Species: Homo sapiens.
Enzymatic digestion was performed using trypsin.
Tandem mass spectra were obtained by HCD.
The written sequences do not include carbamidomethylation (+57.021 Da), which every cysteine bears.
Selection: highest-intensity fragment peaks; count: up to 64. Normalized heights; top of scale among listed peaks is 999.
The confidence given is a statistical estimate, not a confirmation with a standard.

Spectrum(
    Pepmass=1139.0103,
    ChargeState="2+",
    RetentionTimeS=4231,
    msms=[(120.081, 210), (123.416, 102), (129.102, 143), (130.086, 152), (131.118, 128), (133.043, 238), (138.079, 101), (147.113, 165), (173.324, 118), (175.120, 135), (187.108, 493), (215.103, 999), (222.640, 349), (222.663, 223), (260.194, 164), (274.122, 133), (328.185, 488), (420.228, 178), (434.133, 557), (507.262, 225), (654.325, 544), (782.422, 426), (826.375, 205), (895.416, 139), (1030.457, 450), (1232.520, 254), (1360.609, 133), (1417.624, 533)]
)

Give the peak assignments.
147.113: y1 +K; 260.194: y2 +L; 420.228: y3 +C; 507.262: y4 +S; 654.325: y5 +F; 826.375: y7 +GD; 1030.457: y9 +GF; 1232.520: y11 +SD; 1360.609: y12 +K; 1417.624: y13 +G; 895.416: y17(2+); 215.103: b2 +DV; 328.185: b3 +L; 129.102: y1-H2O; 130.086: y1-NH3; 187.108: a2; 274.122: int. LC; 434.133: int. CGTD; 120.081: imm F; 133.043: imm C(cam)

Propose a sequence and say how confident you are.
#1 DVLCGTDVGKSDGFGDFSCLK, probability 99%

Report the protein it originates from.
Transcriptional repressor NF-X1 (NFX1, Q12986), residues 539 to 559.

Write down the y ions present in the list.
y1, y2, y3, y4, y5, y7, y9, y11, y12, y13 and y17.

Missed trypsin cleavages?
1 altogether: after K10.

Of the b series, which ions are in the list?
b2 and b3.